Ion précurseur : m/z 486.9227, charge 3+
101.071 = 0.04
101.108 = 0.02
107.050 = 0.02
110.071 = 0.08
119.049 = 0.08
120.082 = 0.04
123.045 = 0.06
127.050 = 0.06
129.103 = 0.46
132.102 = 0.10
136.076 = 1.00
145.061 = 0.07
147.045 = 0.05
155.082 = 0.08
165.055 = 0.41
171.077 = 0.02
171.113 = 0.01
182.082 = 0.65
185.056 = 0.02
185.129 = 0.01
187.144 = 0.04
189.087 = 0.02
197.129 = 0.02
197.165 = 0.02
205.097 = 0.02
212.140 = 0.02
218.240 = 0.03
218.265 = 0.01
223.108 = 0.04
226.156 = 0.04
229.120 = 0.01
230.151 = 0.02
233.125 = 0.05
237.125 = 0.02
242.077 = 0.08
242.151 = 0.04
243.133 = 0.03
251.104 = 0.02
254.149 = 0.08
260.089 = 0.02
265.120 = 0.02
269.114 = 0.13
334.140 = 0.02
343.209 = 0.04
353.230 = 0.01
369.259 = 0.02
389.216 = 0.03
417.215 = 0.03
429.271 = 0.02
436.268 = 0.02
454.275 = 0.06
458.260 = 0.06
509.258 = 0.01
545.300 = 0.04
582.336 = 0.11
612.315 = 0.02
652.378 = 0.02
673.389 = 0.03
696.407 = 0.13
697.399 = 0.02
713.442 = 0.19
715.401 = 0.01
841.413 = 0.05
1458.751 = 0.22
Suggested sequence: KTLDSKPGVYTSY
Estimated confidence: secure, 99%
Modifications: none | Formula: C66H103N15O22 | Calculated mass: 1457.7402 Da | Error: +4.1 ppm | Intensity explained: 44% | Bonds covered: 6 of 12 | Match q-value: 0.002 | Protein match: Protein DENND6A (DENND6A, Q8IWF6) | Location: 393-405 | Species: Homo sapiens | Residues the ladder does not order: K1-T2, L3-D4, P7-T11
Peak labels: 101.11 a1, 136.08 immonium Y, 182.08 y1, 212.14 b2-H2O, 230.15 b2, 251.10 y2-H2O, 254.15 int(PGV), 269.11 y2, 417.22 int(PGVY), 458.26 b4, 545.30 b5, 673.39 b6, 1458.75 p

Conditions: Sampled organism(s): Homo sapiens. Recorded for this sample: extract: MHC class I immunoprecipitated peptides. Prep note: protease digestion skipped. Instrument | orbitrap.